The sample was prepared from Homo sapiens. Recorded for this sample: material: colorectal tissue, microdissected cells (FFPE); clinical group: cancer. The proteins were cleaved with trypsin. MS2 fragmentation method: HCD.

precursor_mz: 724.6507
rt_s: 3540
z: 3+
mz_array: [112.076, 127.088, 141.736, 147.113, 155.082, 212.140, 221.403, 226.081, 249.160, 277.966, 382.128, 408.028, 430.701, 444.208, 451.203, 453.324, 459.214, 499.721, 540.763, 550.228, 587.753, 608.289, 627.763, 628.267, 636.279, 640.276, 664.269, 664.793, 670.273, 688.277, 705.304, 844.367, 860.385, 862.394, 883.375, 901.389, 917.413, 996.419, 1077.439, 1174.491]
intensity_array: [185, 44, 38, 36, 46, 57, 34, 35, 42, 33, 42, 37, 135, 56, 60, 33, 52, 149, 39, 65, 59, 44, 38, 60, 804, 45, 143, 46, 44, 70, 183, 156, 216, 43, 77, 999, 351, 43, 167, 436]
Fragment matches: 147.113 y1, 550.228 y4, 664.269 y5, 860.385 y7, 430.701 y7++, 917.413 y8, 459.214 y8++, 1077.439 y9, 1174.491 y10, 587.753 y10++, 636.279 y11++, 664.793 y12++, 844.367 b7, 901.389 b8, 451.203 b8++, 499.721 b9++, 628.267 b11++, 705.304 b13++, 627.763 y11-NH3++, 883.375 b8-H2O, 127.088 int. GP-CO, 155.082 int. GP, 608.289 int. PPC[Carbamidomethyl]GPV
Proposed sequence: [Acetyl]-KGEDEDKGPPC[Carbamidomethyl]GPVNC[Carbamidomethyl]NEK, 0.99
PTMs: acetylation on the N-terminus, carbamidomethylation on C11 and carbamidomethylation on C16
Calculated monoisotopic mass: 2170.9259 Da
Precursor mass error: +2.0 ppm
Matched intensity: 83%
Bond coverage: 10 of 18
Observed mass: 2170.930 Da
Order not shown by the fragments: K1-K7, C16-E18